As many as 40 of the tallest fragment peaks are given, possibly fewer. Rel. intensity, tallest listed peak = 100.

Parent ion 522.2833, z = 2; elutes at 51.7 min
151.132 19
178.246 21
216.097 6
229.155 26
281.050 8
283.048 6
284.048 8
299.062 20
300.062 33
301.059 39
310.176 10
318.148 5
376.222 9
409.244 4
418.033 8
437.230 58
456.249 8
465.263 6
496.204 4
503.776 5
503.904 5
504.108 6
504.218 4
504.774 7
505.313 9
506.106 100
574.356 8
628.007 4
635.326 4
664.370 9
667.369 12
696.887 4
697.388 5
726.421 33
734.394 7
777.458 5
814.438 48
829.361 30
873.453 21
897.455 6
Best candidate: GLM[Oxidation]GFIVYK 99%
Formula: C50H78N10O12S
Monoisotopic mass: 1042.5521 Da
Precursor mass error: -0.1 ppm
Backbone bonds with an ion: 5 of 8
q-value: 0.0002
Protein: ATP synthase F(0) complex subunit j, mitochondrial (ATP5MJ, P56378)
Measured neutral mass: 1042.552 Da
Order not shown by the fragments: G1-L2, G4-I6
Peaks accounted for:
m/z 310.176: y2
m/z 409.244: y3
m/z 726.421: y6
m/z 873.453: y7
m/z 437.230: y7(2+)
m/z 318.148: b3
m/z 635.326: b6
m/z 734.394: b7
m/z 897.455: b8
m/z 376.222: int(IVY)

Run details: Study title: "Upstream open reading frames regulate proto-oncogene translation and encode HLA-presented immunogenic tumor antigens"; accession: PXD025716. The material is from Homo sapiens. Sample conditions: material: CD34-enriched hematopoietic progenitor cells from mobilized blood; clinical group: benign (no hematological malignancy); extract: HLA class I peptides (W6/32 immunoaffinity); method: nano-LC-MS/MS, Orbitrap Fusion Lumos, CID, positive. Data were acquired on peptides that had not been treated with a protease. The fragmentation method was CID.